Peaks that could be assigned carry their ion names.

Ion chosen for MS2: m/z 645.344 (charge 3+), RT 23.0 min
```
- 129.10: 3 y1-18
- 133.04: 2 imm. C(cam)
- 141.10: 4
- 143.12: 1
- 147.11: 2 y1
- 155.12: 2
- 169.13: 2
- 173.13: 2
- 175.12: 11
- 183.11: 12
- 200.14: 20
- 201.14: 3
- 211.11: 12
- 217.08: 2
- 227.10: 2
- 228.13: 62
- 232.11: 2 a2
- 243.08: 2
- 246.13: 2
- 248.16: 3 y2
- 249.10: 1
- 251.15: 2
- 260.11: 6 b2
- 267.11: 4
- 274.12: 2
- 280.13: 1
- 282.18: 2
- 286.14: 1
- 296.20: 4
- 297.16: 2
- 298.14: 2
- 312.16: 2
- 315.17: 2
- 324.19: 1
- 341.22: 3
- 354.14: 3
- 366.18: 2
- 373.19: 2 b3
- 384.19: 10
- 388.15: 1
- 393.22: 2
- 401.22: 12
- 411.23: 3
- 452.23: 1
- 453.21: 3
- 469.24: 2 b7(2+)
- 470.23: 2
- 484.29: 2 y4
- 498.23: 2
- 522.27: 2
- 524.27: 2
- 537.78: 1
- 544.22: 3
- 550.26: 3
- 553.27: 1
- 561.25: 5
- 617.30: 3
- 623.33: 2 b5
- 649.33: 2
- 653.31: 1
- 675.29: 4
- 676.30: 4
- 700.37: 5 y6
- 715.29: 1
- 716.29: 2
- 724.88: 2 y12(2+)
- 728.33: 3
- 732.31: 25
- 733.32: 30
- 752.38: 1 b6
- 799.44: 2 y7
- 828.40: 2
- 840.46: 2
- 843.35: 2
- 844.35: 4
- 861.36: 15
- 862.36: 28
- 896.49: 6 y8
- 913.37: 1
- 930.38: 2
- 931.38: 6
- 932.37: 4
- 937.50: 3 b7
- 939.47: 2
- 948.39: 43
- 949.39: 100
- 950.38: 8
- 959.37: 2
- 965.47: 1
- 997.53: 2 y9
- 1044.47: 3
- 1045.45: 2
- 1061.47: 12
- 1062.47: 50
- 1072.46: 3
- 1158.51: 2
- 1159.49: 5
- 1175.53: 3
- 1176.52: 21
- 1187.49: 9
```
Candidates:
#1 VC[Carbamidomethyl]LLHEK[Carbamidomethyl]TPVSEHVTK (confidence 0.40)
Measured neutral mass: 1933.010 Da

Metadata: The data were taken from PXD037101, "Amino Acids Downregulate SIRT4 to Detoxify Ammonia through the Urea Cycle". The biological material was derived from Mus musculus. The study asks how amino acids regulate ammonia removal and shows that SIRT4 removes lysine carbamylation from ornithine transcarbamylase (OTC K307) to inactivate it. These two runs are carbamyl-lysine-enriched peptide analyses of mouse liver, used to screen for carbamylated proteins. The sample was digested using trypsin. Peptides were fragmented with HCD and the spectra were recorded on Orbitrap Fusion Lumos.